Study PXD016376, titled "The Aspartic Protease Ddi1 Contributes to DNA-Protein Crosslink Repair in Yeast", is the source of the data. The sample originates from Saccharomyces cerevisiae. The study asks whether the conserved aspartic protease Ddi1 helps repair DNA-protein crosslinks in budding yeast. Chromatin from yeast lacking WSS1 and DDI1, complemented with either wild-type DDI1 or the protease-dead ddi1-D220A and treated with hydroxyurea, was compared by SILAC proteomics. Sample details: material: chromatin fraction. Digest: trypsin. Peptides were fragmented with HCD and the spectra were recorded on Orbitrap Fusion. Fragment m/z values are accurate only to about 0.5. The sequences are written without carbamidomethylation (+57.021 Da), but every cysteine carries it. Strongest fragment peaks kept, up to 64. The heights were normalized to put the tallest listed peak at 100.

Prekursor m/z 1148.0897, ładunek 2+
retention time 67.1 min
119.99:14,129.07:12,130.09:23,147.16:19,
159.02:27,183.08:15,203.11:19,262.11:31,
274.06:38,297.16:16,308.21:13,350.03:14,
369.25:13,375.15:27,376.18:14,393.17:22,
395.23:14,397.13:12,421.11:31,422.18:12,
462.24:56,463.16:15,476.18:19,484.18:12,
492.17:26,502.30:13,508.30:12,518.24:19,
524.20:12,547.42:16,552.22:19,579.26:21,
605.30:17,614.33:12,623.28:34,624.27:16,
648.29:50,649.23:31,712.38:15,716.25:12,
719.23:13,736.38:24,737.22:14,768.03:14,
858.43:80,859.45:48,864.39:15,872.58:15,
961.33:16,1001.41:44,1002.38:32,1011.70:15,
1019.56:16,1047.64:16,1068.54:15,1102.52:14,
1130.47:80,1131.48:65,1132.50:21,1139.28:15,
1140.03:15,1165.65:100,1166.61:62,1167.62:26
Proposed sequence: MAAFMALQHEPPLPIWSLDK
Probability: 0.99
Mods: none
Monoisotopic mass: 2294.1592 Da
Precursor mass error: +2.5 ppm
Cleavages seen: 17 of 19
Source protein: 3-isopropylmalate dehydrogenase (LEU2, P04173)
Precursor neutral mass: 2294.165 Da
Peaks accounted for: y10 at 1165.65, y7 at 858.43, b10 at 1130.47, b10 isotope at 1131.48, y10 isotope at 1166.61, y4 at 462.24, y5 at 648.29, y7 isotope at 859.45, b9 at 1001.41, b3 at 274.06, b6 at 623.28, b9 isotope at 1002.38, y2 at 262.11, b4 at 421.11, immonium W at 159.02, y3 at 375.15, b7 at 736.38, y1-NH3 at 130.09, a4 at 393.17, b2 at 203.11, y1 at 147.16, b5 at 552.22, b6-H2O at 605.30, b6 isotope at 624.27, y15^2+ at 872.58, y4 isotope at 463.16, y9 at 1068.54, precursor-H2O^2+ at 1139.28, b8 at 864.39, y17^2+ at 1011.70, b7 isotope at 737.22, a10 at 1102.52, b14^2+ at 768.03, immonium F at 119.99, b4 isotope at 422.18, a5 at 524.20, y1-H2O at 129.07